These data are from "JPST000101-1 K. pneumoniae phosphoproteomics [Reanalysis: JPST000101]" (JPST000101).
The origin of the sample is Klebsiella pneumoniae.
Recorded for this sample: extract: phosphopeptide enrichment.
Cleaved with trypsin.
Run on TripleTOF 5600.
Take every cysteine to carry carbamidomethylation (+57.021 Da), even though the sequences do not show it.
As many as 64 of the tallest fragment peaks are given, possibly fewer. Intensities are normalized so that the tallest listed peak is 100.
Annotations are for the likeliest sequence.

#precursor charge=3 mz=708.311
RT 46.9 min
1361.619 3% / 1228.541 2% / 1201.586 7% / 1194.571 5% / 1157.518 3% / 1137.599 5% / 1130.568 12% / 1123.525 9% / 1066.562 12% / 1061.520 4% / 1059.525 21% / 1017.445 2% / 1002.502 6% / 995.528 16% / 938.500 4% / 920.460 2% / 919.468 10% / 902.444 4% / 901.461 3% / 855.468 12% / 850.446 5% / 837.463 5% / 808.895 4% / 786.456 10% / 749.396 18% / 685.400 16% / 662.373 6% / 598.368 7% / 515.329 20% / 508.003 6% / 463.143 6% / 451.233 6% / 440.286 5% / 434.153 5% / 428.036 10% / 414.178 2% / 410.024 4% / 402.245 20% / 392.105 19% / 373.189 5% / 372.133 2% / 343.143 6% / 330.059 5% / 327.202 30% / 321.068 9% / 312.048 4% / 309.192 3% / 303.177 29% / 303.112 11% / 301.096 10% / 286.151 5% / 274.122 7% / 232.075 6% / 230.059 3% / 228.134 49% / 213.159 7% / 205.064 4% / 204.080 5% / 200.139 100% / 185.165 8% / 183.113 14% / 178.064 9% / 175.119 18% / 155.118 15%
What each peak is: 175.119 [y1]; 185.165 [IV-CO internal]; 200.139 [a2]; 204.080 [CA-CO internal]; 205.064 [GM(+15.99) internal]; 213.159 [IV internal]; 228.134 [b2]; 232.075 [CA internal]; 274.122 [LC internal]; 286.151 [y2-NH3]; 303.112 [CAA internal]; 303.177 [y2]; 309.192 [b3-H2O]; 321.068 [CC internal]; 327.202 [b3]; 373.189 [VLC internal]; 392.105 [CCA internal]; 402.245 [y3]; 434.153 [LCC internal]; 440.286 [b4]; 463.143 [CCAA internal]; 515.329 [y4]; 598.368 [y5-CH4SO]; 685.400 [y6-CH4SO]; 749.396 [y6]; 850.446 [y7]; 919.468 [y8-H3PO4]; 1017.445 [y8]; 1123.525 [y10-H3PO4]; 1194.571 [y11-H3PO4]; 1228.541 [y11-CH4SO]
Matches:
1) NIVLCCAAGM(+15.99)S(+79.97)TSM(+15.99)LVQR, 0.95
PTMs: oxidation on M10, phosphorylation on S11 and oxidation on M14 | Theoretical neutral mass: 2121.9081 Da | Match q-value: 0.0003 | Precursor neutral mass: 2121.911 Da